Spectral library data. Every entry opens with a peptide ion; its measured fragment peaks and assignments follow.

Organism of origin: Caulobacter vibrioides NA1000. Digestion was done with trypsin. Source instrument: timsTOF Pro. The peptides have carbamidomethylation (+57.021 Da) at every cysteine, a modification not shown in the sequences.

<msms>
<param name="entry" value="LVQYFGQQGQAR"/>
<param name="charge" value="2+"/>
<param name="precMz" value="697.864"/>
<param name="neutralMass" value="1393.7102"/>
<peak_mz>216.098 230.188 244.168 246.152 247.105 247.111 264.131 264.139 276.105 277.153 288.143 292.129 297.647 314.148 317.215 321.124 323.211 328.163 341.218 359.189 374.221 385.182 393.201 405.198 416.268 417.182 420.153 420.195 422.171 425.222 431.236 432.187 437.714 439.201 448.194 461.218 462.222 476.292 476.722 479.193 486.270 489.331 493.273 496.217 504.284 512.233 524.781 525.246 529.351 530.299 536.256 542.263 545.308 547.295 550.586 554.271 558.777 559.291 566.251 569.277 571.274 576.825 607.251 624.279 624.811 628.411 633.299 633.347 639.816 641.307 644.824 651.349 653.341 670.327 687.350 688.823 689.301 689.347 689.865 728.358 737.423 738.378 744.376 765.465 834.365 836.427 845.471 891.443 894.457 936.492 937.450 1054.506 1054.541 1055.480 1164.549 1167.548 1182.561 1182.573 1375.721 1395.754</peak_mz>
<rel>0.05 0.04 0.04 0.10 0.07 0.07 0.08 0.04 0.04 0.04 0.03 0.06 0.04 0.03 0.04 0.04 0.03 0.04 0.51 0.04 0.03 0.06 0.03 0.03 0.04 0.06 0.03 0.04 0.03 0.04 0.57 0.04 0.15 0.04 0.04 0.04 0.04 0.06 0.04 0.03 0.03 0.05 0.04 0.08 0.26 0.03 0.04 0.07 0.05 0.04 0.04 0.07 0.04 0.04 0.05 0.05 0.05 0.29 0.03 0.04 0.05 0.04 0.04 0.03 0.05 0.08 0.03 0.03 0.03 0.04 0.05 0.07 0.04 0.10 0.18 0.05 0.03 0.06 0.16 0.17 0.03 0.05 1.00 0.08 0.03 0.09 0.03 0.80 0.06 0.04 0.03 0.83 0.08 0.07 0.69 0.06 0.18 0.09 0.11 0.95</rel>
<assignment>"" "" "" "y2" "" "" "" "" "" "" "" "internal QY" "" "internal GQQ" "" "" "b3-H2O" "" "b3" "" "y3" "internal QGQA" "" "" "" "" "" "" "" "" "y4" "" "y8-NH3^2+" "" "" "" "" "" "" "" "b4-H2O" "" "" "internal QYFG" "b4" "" "" "" "" "" "" "y5-NH3" "" "" "" "" "" "y5" "" "" "" "" "" "" "" "" "" "b5-H2O" "" "" "" "b5" "" "y6-NH3" "y6" "" "" "parent-NH3^2+" "" "" "" "" "y7" "" "" "b7" "" "y8" "" "" "" "y9" "" "" "" "" "y10" "" "" ""</assignment>
</msms>
Probability correct: 0.99